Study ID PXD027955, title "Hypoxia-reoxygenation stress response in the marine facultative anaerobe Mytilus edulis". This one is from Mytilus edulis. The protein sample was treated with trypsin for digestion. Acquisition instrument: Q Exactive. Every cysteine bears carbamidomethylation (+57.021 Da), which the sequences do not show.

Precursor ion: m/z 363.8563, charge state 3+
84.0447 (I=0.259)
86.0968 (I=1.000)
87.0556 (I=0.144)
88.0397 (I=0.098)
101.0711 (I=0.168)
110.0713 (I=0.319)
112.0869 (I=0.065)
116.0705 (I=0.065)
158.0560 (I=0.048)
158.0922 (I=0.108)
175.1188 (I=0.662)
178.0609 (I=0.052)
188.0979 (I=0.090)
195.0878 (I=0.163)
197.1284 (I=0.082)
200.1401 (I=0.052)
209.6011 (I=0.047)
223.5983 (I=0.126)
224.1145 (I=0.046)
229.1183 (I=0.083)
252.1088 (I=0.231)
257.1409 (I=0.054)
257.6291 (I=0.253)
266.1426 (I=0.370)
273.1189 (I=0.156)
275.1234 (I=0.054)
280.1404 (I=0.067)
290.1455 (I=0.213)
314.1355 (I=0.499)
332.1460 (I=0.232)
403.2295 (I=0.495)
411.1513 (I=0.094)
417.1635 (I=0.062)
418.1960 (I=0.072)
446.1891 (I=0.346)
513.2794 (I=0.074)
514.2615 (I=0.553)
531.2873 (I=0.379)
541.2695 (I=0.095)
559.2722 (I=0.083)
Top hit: GHHNIQLDR (99%)
Elemental formula: C45H72N18O14
Precursor error: -0.4 ppm
Bond coverage: 7 of 8
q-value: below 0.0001
Protein match: TOM70 (MEDL_47687, A0A8S3U2T2)
Location: 204-212
Observed mass: 1088.547 Da
Residues the ladder does not order: G1-H2
Annotated peaks: 84.0447 [immonium Q-NH3], 86.0968 [immonium L/I], 87.0556 [immonium N], 88.0397 [immonium D], 101.0711 [immonium Q], 110.0713 [immonium H], 112.0869 [immonium R-NH3], 158.0922 [y1-NH3+], 175.1188 [y1+], 195.0878 [b2+], 223.5983 [b4++], 224.1145 [HN-CO internal], 229.1183 [LD internal], 252.1088 [HN internal], 257.1409 [y4-H2O++], 273.1189 [y2-NH3+], 275.1234 [HH internal], 280.1404 [b5++], 290.1455 [y2+], 314.1355 [b3-H2O+], 332.1460 [b3+], 403.2295 [y3+], 418.1960 [a4+], 446.1891 [b4+], 513.2794 [y4-H2O+], 514.2615 [y4-NH3+], 531.2873 [y4+], 559.2722 [b5+]